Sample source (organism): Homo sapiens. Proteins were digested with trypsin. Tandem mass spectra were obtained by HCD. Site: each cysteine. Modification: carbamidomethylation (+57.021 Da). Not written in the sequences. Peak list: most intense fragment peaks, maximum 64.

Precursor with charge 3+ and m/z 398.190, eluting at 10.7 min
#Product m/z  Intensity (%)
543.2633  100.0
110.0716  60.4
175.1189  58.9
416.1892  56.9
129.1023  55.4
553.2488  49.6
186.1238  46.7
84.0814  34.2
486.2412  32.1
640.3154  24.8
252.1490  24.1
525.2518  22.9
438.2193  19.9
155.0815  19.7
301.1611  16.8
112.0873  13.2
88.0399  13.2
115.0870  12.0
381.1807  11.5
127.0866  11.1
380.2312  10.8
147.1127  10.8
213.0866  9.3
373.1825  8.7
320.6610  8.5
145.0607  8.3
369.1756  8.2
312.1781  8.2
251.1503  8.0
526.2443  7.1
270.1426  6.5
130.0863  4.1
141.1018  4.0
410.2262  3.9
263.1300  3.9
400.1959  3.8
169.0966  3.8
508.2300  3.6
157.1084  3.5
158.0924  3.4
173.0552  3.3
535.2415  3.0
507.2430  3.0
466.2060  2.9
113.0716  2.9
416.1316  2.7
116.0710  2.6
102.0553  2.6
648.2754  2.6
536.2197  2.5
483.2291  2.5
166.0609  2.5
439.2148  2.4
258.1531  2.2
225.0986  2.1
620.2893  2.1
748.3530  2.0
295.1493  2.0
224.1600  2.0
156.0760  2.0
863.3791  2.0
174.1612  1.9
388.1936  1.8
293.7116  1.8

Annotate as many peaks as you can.
- y1, 175.1189
- y2, 312.1781
- y4, 486.2412
- y5, 543.2633
- y6, 640.3154
- y6++, 320.6610
- b2, 173.0552
- b4, 416.1892
- b5, 553.2488
- y1-H2O, 157.1084
- y1-NH3, 158.0924
- y2-NH3, 295.1493
- y5-H2O, 525.2518
- y5-H2O++, 263.1300
- b5-H2O, 535.2415
- b5-NH3, 536.2197
- b9-H2O, 863.3791
- a1, 88.0399
- a2, 145.0607
- a4, 388.1936
- PG-CO internal, 127.0866
- PG internal, 155.0815
- SH internal, 225.0986
- GSR internal, 301.1611
- GSRH internal, 438.2193
- PGSSH internal, 466.2060
- imm(H), 110.0716
- imm(R-NH3), 112.0873

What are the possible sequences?
DGSRHPGSSHR
Chance of being right: 99%

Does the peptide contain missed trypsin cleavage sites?
1 missed, following R4.

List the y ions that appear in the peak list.
y1, y2, y4, y5 and y6.